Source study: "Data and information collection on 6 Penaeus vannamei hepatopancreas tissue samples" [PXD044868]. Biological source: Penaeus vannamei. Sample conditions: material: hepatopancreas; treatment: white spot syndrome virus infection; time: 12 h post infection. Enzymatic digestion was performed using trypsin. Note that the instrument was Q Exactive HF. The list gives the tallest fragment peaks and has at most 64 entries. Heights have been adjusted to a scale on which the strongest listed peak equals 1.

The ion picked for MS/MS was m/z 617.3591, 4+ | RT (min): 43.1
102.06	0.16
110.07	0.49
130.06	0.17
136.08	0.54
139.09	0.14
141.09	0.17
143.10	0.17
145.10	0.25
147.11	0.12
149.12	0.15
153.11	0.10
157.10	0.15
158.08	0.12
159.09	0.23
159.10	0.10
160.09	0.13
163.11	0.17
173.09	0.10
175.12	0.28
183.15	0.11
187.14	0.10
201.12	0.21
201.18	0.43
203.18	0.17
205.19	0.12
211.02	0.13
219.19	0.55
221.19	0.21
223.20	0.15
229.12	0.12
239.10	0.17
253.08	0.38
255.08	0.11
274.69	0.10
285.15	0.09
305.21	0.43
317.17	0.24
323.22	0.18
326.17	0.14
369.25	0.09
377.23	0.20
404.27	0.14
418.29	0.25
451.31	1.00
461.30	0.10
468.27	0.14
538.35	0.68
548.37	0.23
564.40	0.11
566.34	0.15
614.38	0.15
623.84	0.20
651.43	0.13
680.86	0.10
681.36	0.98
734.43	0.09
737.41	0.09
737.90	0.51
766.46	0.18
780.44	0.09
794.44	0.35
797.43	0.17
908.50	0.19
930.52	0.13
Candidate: (itraq8)-SK(itraq8)GSYN(deam)DILLDISK(itraq8)
ID confidence: strong
PTMs: an iTRAQ 8-plex tag on the N-terminus, an iTRAQ 8-plex tag on K2, deamidation on N6 and an iTRAQ 8-plex tag on K14; Elemental formula: C89[13C]21H184N25[15N]3O34; Monoisotopic mass: 2465.4145 Da; Share of listed intensity explained: 33%; Cleavages seen: 8 of 13; Source protein: Uncharacterized protein (C7M84_016166, A0A3R7QFI6); Protein positions: 21-34; Taxon: Penaeus vannamei; Precursor neutral mass: 2465.407 Da
Peak assignments: 451.31 y1, 538.35 y2, 651.43 y3, 766.46 y4, 623.84 b6^2, 681.36 b7^2, 737.90 b8^2, 794.44 b9^2, 908.50 b11^2, 136.08 imm. Y